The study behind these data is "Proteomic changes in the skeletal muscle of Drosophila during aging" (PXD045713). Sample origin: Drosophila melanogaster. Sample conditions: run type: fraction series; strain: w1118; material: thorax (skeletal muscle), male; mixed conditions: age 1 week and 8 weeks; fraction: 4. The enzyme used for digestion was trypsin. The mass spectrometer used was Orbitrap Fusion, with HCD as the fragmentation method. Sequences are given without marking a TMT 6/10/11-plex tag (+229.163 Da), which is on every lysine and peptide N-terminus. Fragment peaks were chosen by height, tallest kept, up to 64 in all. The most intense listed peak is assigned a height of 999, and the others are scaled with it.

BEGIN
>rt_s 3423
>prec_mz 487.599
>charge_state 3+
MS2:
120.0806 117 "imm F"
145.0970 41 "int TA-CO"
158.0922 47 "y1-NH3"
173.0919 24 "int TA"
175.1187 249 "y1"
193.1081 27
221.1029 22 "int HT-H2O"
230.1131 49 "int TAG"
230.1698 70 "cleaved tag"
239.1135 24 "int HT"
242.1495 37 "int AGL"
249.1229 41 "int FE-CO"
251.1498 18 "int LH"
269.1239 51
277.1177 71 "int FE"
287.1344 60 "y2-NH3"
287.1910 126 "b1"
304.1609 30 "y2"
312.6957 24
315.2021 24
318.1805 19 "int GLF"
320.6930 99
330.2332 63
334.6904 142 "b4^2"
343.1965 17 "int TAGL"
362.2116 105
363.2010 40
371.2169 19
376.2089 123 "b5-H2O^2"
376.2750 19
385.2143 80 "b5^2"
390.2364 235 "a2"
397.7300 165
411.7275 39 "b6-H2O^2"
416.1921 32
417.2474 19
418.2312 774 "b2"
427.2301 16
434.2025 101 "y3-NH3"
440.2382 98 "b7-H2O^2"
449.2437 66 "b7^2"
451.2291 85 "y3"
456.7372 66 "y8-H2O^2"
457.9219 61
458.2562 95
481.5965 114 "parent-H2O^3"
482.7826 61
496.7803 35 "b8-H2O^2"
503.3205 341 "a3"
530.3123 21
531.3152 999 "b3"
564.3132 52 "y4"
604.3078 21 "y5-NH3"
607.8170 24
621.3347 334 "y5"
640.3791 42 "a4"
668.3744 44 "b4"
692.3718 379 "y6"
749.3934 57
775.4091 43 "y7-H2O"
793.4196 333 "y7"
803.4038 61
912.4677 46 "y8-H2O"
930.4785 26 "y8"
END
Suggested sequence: GMLHTAGLFER
P(correct): 99%
Competing matches: none
Modified residues: only the fixed ones
Calculated mass: 1459.7809 Da
Backbone bonds with an ion: 10 of 10
Source protein: LD05247p (Dmel\CG8839, Q7K2E1)
Residues: 135-145
Precursor neutral mass: 1459.775 Da